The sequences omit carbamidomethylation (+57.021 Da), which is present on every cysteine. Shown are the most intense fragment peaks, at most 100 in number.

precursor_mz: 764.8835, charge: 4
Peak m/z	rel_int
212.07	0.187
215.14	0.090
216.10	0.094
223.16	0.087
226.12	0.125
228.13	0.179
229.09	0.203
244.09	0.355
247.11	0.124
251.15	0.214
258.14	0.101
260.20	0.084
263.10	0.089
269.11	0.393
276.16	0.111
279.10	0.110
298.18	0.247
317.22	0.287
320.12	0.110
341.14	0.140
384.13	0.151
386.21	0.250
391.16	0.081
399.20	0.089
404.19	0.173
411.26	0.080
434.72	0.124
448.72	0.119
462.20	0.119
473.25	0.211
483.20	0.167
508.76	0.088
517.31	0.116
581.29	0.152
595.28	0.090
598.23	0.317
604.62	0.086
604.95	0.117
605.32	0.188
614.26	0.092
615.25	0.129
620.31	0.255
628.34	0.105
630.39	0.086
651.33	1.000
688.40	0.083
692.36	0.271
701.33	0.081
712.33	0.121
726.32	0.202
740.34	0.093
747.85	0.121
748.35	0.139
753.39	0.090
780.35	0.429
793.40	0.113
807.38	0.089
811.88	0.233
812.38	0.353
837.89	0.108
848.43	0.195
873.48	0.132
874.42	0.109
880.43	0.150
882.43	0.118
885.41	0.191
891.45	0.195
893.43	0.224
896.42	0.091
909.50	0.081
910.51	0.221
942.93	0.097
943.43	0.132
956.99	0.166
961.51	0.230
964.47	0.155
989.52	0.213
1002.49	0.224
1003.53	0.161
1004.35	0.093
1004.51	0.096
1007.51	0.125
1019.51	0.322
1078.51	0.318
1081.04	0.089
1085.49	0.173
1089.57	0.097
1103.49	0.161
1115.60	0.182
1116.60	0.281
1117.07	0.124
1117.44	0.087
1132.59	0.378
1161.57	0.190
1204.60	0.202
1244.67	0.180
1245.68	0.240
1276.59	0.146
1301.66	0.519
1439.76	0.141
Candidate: HMDVDKVAFTGSTEVGHLIQQASGSSNLK (99%)
PTMs: none
Molecular formula: C130H210N38O45S
Matched intensity: 27%
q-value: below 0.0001
Protein: aldehyde dehydrogenase (NAD(+)) (LOC127367446, A0A8C4I7D7)
Location: 289-317
Protein's organism: Dicentrarchus labrax
Neutral mass: 3055.505 Da
Matched peaks:
216.10  internal-ASG
260.20  y2
269.11  b2
384.13  b3
404.19  b7-H2O^2+
448.72  b8^2+
483.20  b4
598.23  b5
604.62  b17^3+
604.95  b17^3+ iso1
605.32  y6
692.36  y7
726.32  b6
807.38  b7-H2O
837.89  b16^2+
874.42  y9-NH3
891.45  y9
896.42  b8
956.99  y19^2+
1002.49  y10-NH3
1007.51  y20^2+
1019.51  y10
1081.04  y21^2+
1132.59  y11
1245.68  y12
1439.76  y14

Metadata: The biological material was derived from Dicentrarchus labrax. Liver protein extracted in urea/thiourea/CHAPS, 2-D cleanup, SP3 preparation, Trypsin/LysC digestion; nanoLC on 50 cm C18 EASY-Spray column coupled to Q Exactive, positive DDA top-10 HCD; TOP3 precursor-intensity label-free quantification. enzyme=trypsin. The data come from Q Exactive.